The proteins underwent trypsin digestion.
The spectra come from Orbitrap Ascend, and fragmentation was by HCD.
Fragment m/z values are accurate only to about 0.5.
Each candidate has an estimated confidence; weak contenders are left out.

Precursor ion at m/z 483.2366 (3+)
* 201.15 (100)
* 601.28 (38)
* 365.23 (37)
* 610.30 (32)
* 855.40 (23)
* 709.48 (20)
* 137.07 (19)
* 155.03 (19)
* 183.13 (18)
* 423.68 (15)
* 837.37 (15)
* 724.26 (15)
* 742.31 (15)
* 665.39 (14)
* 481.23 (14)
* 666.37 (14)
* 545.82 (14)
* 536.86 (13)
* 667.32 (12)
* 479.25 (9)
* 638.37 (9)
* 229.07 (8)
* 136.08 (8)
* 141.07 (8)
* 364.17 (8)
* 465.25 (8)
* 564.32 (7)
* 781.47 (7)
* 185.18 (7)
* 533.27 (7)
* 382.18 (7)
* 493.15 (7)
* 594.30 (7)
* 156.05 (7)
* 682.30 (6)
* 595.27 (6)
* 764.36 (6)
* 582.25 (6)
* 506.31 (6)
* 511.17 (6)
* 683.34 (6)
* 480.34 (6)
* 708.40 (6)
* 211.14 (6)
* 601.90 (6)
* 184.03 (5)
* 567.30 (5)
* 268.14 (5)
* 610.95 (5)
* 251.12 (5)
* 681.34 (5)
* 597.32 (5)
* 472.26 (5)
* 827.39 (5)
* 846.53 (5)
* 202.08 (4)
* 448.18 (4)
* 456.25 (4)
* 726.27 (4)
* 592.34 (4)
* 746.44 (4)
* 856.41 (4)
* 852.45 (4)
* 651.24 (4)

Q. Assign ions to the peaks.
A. 155.03 -> y1 | 268.14 -> y2 | 365.23 -> y3 | 183.13 -> y3++ | 638.37 -> y5 | 709.48 -> y6 | 846.53 -> y7 | 423.68 -> y7++ | 481.23 -> y8++ | 545.82 -> y9++ | 610.30 -> y10++ | 229.07 -> b2 | 137.07 -> y1-H2O | 251.12 -> y2-NH3 | 536.86 -> y9-H2O++ | 601.28 -> y10-H2O++ | 201.15 -> a2

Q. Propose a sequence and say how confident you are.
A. DLEEDHAC[+57.0215]IPIK[+8.0142], almost certain, 99%

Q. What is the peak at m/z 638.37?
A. The identity of the m/z 638.37 peak is y5: the last 5 residues (CIPIK), charge 1+.

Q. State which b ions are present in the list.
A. b2.